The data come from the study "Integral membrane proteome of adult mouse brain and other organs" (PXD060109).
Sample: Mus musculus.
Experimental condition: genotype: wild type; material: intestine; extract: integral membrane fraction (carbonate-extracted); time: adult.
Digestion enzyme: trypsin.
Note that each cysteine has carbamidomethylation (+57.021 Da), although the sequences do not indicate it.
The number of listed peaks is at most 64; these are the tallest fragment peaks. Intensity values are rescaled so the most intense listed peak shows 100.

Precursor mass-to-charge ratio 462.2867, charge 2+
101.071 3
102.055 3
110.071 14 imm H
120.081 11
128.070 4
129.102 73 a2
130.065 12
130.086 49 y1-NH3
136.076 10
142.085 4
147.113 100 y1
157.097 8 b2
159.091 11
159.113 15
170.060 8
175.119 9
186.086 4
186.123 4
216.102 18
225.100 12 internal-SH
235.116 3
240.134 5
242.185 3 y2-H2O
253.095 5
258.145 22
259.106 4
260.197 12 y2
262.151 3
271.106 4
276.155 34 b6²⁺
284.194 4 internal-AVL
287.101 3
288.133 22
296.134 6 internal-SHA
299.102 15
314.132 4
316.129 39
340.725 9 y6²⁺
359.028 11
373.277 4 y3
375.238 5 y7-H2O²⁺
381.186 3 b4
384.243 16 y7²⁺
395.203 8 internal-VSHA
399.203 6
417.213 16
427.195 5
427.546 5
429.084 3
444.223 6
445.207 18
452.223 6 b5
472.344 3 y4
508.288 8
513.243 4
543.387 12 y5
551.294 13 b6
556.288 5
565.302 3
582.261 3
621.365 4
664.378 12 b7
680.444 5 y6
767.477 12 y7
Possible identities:
#1 GVSHAVLLK (secure)
Modified residues: none | Chemical formula: C42H74N12O11 | Mass error: -1.2 ppm | Cleavages seen: 7 of 8 | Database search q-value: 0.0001 | Protein match: All-trans-retinol 13,14-reductase (Retsat, Q64FW2) | Residues: 203-211 | Protein's organism: Mus musculus | Precursor neutral mass: 922.559 Da